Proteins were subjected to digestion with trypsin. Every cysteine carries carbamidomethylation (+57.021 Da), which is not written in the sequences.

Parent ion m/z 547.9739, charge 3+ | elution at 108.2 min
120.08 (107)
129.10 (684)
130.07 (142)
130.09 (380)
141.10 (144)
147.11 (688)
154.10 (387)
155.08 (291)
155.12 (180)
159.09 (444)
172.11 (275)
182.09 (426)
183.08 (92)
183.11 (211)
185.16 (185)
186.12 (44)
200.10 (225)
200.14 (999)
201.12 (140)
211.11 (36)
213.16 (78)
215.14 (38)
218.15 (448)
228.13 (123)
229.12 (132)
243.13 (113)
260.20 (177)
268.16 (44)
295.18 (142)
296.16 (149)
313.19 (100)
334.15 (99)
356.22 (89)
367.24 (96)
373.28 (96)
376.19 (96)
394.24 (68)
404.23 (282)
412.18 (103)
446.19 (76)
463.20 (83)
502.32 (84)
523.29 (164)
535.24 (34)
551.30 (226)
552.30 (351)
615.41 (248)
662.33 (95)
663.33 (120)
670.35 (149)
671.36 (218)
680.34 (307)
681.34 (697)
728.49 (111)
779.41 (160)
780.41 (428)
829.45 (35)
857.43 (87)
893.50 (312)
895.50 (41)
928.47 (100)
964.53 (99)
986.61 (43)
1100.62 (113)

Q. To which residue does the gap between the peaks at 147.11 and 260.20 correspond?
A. Here the gap is 113.09, a match for leucine or isoleucine (L/I) with its residue mass of 113.08.

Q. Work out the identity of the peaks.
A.
ion	m/z
y1	147.11
y2	260.20
y3	373.28
y4	502.32
y5	615.41
y6	728.49
y9	1100.62
b2	228.13
y1-H2O	129.10
y1-NH3	130.09
b2-NH3	211.11
a2	200.14
internal EIL	356.22

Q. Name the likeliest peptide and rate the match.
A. NIEGKDQEILEILK
Confidence: confident

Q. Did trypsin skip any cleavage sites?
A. 1 (after K5).